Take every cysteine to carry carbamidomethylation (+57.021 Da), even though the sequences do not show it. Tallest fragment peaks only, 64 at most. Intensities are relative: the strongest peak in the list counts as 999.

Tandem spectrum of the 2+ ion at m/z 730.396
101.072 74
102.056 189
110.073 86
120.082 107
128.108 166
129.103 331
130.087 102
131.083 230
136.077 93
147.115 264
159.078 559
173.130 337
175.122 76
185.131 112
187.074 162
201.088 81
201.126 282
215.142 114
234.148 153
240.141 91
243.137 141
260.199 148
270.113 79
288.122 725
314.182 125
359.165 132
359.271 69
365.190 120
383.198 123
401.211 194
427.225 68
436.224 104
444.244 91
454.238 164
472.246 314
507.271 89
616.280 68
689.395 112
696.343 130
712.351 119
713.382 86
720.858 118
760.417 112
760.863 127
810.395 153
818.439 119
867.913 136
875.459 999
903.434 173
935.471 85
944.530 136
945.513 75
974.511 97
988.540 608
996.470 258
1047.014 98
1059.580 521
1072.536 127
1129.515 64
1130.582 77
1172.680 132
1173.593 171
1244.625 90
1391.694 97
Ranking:
- SAELALGENSEVLK, 0.99
Cleavages seen: 10 of 13 | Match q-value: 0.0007 | Residues whose order the peaks leave open: S1-A2, N9-E11
Assignments: {"147.12": "y1", "260.20": "y2", "359.27": "y3", "689.40": "y6", "818.44": "y7", "875.46": "y8", "988.54": "y9", "1059.58": "y10", "1172.68": "y11", "159.08": "b2", "288.12": "b3", "401.21": "b4", "472.25": "b5", "129.10": "y1-H2O", "130.09": "y1-NH3", "270.11": "b3-H2O", "383.20": "b4-H2O", "454.24": "b5-H2O", "131.08": "a2", "185.13": "LA internal", "187.07": "GE internal", "201.09": "AE internal", "215.14": "EL-CO internal", "243.14": "EL internal", "102.06": "imm. E"}

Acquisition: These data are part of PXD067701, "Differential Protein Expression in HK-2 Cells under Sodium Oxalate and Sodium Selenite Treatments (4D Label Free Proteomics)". The biological material was derived from Homo sapiens. The sample: strain: HK-2; material: cells. The sample was digested using trypsin. Run on Q Exactive, fragmented with HCD.